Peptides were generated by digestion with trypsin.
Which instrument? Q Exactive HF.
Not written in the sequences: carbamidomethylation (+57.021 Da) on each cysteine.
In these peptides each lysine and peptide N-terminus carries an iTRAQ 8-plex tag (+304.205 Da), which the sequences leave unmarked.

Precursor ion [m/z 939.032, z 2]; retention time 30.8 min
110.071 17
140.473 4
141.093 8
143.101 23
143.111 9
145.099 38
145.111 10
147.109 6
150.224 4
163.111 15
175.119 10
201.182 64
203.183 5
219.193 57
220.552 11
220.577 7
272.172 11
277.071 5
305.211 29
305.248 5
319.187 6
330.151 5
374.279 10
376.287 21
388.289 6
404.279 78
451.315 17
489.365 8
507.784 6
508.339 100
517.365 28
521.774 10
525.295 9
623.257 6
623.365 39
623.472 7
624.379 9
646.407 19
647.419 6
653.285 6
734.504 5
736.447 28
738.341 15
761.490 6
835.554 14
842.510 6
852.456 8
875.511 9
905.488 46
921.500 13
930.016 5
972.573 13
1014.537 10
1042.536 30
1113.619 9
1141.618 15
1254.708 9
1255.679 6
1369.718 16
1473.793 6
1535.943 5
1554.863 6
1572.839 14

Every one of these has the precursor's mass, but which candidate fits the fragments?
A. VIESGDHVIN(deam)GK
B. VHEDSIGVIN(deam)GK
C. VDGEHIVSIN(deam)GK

Candidate A: VIESGDHVIN(deam)GK.

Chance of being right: 99%
Peaks accounted for:
451.315  y1 +K
508.339  y2 +G
623.365  y3 +N(deam)
736.447  y4 +I
972.573  y6 +HV
1473.793  y11
404.279  b1 +V
517.365  b2 +I
646.407  b3 +E
905.488  b6 +SGD
1042.536  b7 +H
521.774  b7(2+)
1141.618  b8 +V
1254.708  b9 +I
1369.718  b10 +N(deam)
376.287  a1
489.365  a2
1113.619  a8
930.016  precursor-H2O(2+)
110.071  imm(H)
305.211  whole tag